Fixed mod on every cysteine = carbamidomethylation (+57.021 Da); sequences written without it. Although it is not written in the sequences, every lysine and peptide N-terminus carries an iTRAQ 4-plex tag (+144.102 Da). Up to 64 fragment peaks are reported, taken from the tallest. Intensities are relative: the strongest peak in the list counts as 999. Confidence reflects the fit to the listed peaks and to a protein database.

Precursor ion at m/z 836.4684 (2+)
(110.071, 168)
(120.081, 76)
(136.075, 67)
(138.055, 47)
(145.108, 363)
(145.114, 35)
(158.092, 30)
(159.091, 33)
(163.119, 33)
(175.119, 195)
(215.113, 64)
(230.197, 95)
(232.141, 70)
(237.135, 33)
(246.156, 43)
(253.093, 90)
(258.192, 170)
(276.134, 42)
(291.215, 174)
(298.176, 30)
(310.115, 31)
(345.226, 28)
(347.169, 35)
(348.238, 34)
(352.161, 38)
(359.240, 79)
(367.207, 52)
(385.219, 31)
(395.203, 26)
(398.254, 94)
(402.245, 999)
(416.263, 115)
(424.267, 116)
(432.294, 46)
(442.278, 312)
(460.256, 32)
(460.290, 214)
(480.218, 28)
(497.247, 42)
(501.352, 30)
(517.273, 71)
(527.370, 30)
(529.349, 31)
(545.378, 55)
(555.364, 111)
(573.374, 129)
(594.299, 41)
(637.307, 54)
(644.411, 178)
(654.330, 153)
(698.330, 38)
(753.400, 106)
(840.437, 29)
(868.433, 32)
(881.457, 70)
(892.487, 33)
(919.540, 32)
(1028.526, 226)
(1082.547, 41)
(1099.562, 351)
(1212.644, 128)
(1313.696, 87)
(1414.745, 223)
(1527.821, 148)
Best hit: ITTLAFQVHDGLGR [0.99]
Mods: only the fixed ones
Formula: C72[13C]3H122N21[15N]O21
Calculated monoisotopic mass: 1670.9226 Da
Source protein: Membrane-bound glycerophospholipid O-acyltransferase 1 (Mboat1, Q8BH98)
Protein positions: 148-161
Taxon: Mus musculus
Neutral mass: 1670.922 Da
Stretches of unproven order: none
Peak assignments: imm(H) 110.071, imm(F) 120.081, tag ion 145.108, y1-NH3 158.092, y1 175.119, y2-NH3 215.113, a1 230.197, y2 232.141, internal-VH 237.135, internal-HD 253.093, b1 258.192, internal-FQ 276.134, internal-HDG 310.115, y3 345.226, internal-AFQ 347.169, internal-VHD 352.161, b2 359.240, y4-NH3 385.219, y4 402.245, a3 432.294, b3-H2O 442.278, internal-LAFQ 460.256, b3 460.290, internal-QVHD 480.218, y5 517.273, a4 545.378, b4-H2O 555.364, b4 573.374, y6-NH3 637.307, b5 644.411, y6 654.330, y7 753.400, y8 881.457, b7 919.540, y9 1028.526, y10-NH3 1082.547, y10 1099.562, y11 1212.644, y12 1313.696, y13 1414.745

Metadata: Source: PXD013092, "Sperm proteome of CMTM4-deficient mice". The analysed material came from Mus musculus. Recorded for this sample: material: sperm; itraq mix: Cmtm4 knockout and wild type. For digestion, trypsin was used. Recorded on Q Exactive.